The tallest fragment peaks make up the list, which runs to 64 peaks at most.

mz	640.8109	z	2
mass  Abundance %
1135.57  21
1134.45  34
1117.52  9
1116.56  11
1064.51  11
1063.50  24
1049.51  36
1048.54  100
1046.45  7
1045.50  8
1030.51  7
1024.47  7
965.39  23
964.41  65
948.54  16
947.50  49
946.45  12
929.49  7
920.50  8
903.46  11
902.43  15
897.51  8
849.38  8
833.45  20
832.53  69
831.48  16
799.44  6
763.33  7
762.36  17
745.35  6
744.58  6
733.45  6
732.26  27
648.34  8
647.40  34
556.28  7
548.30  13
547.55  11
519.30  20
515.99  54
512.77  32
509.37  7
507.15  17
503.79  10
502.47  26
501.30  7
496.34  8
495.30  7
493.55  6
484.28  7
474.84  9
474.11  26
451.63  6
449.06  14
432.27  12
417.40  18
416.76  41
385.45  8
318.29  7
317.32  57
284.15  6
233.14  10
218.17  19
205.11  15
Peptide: TMTDK[Carbamidomethyl]QSDVAK
ID confidence: 90%
Mods: carbamidomethylation on K5
Chemical formula: C51H89N15O21S
Monoisotopic mass: 1279.6078 Da
Precursor mass error: -0.4 ppm
Intensity explained: 67%
Cleavages seen: 9 of 10
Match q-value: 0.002
Species: Bdellovibrio bacteriovorus
Neutral mass: 1279.607 Da
Order taken from the database: T1-M2
Annotated peaks:
- 218.17: y2
- 317.32: y3
- 432.27: y4
- 519.30: y5
- 647.40: y6
- 832.53: y7
- 416.76: y7^2+
- 947.50: y8
- 1048.54: y9
- 233.14: b2
- 449.06: b4
- 762.36: b6
- 849.38: b7
- 964.41: b8
- 1063.50: b9
- 1134.45: b10
- 501.30: y5-H2O
- 929.49: y8-H2O
- 1030.51: y9-H2O
- 745.35: b6-NH3
- 831.48: b7-H2O
- 946.45: b8-H2O
- 1045.50: b9-H2O
- 1116.56: b10-H2O
- 205.11: a2
- 648.34: y6 M+1
- 763.33: b6 M+1
- 833.45: y7 M+1
- 948.54: y8 M+1
- 965.39: b8 M+1
- 1049.51: y9 M+1
- 1064.51: b9 M+1
- 1135.57: b10 M+1

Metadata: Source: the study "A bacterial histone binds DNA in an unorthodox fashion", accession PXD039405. Sample details: organism: Bdellovibrio bacteriovorus; material: cells; extract: sucrose gradient top fraction (soluble cytosolic proteins); method: LTQ Orbitrap Velos, CID, 120 min stepped gradient. Proteins were cut into peptides with trypsin. Fragment ions were generated by CID. The fragment scans are low resolution (about ±0.5 m/z).